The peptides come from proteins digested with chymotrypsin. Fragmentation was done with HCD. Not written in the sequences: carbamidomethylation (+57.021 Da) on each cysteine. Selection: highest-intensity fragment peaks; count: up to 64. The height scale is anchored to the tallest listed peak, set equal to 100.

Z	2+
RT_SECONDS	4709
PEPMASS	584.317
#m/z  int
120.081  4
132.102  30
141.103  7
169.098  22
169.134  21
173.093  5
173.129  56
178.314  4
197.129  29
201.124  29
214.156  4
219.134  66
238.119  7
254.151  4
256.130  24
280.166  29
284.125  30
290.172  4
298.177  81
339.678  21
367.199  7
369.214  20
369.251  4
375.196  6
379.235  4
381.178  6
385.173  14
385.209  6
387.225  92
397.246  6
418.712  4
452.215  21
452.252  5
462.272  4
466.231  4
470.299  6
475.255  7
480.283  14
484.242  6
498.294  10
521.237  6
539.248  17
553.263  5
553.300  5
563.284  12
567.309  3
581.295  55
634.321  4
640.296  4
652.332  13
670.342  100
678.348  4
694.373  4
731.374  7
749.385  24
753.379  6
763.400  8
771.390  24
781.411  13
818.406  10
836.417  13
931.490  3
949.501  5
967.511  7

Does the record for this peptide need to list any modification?
No modification to report.

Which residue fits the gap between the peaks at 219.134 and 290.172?
That is a gap of 71.038, so it matches alanine (A) (residue mass 71.037).

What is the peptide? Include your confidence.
{"SLPVTPGEPASI": "near certain"}

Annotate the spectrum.
132.10 y1 | 219.13 y2 | 290.17 y3 | 387.23 y4 | 670.34 y7 | 771.39 y8 | 967.51 y10 | 201.12 b2 | 298.18 b3 | 397.25 b4 | 498.29 b5 | 781.41 b8 | 949.50 b10 | 369.21 y4-H2O | 652.33 y7-H2O | 753.38 y8-H2O | 280.17 b3-H2O | 379.24 b4-H2O | 480.28 b5-H2O | 763.40 b8-H2O | 931.49 b10-H2O | 173.13 a2 | 369.25 a4 | 470.30 a5 | 141.10 int. PA-CO | 169.10 int. PA | 169.13 int. PV-CO | 197.13 int. PV | 238.12 int. TPG-H2O | 256.13 int. TPG | 284.13 int. PGE | 381.18 int. PGEP | 385.17 int. TPGE | 452.22 int. PGEPA | 452.25 int. PVTPG | 539.25 int. PGEPAS | 581.30 int. PVTPGE

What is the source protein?
Immunoglobulin kappa variable 2D-28 (IGKV2D-28, P01615), residues 30 to 41 (shared; other genes: 1).